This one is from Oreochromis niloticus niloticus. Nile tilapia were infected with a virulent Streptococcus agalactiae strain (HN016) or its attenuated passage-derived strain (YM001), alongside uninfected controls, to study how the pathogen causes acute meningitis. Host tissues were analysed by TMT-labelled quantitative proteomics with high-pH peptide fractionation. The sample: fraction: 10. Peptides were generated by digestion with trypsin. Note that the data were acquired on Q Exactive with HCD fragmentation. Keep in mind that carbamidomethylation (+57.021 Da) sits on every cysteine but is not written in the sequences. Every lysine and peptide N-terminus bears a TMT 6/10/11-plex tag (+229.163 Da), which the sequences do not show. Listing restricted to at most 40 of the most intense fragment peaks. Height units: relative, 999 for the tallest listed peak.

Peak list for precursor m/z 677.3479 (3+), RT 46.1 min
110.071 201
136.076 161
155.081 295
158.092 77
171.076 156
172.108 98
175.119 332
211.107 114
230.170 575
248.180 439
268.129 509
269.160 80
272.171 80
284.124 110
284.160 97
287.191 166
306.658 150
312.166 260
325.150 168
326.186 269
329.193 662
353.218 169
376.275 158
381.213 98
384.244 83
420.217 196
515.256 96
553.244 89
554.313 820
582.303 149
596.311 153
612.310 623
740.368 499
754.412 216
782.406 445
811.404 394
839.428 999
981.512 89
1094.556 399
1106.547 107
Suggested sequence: GPP[+15.9949]GPMGPP[+15.9949]GLAGAPGEPGR
Est. probability: 0.70
Precursor neutral mass: 2029.022 Da
Ion assignments: 155.081 [internal-GP], 158.092 [y1-17], 171.076 [internal-P[+15.9949]G], 175.119 [y1], 211.107 [internal-PP[+15.9949]], 230.170 [tag ion], 268.129 [internal-PP[+15.9949]G], 284.124 [internal-PGE], 284.160 [internal-P[+15.9949]GL], 287.191 [b1], 306.658 [y6(2+)], 312.166 [y3-17], 325.150 [internal-GPP[+15.9949]G], 329.193 [y3], 381.213 [internal-PP[+15.9949]GL], 384.244 [b2], 515.256 [y5], 553.244 [internal-PP[+15.9949]GPMG], 554.313 [b4], 596.311 [y13(2+)], 612.310 [y6], 740.368 [y8], 754.412 [a6], 782.406 [b6], 811.404 [y9], 839.428 [b7], 981.512 [y11], 1094.556 [y12], 1106.547 [b10]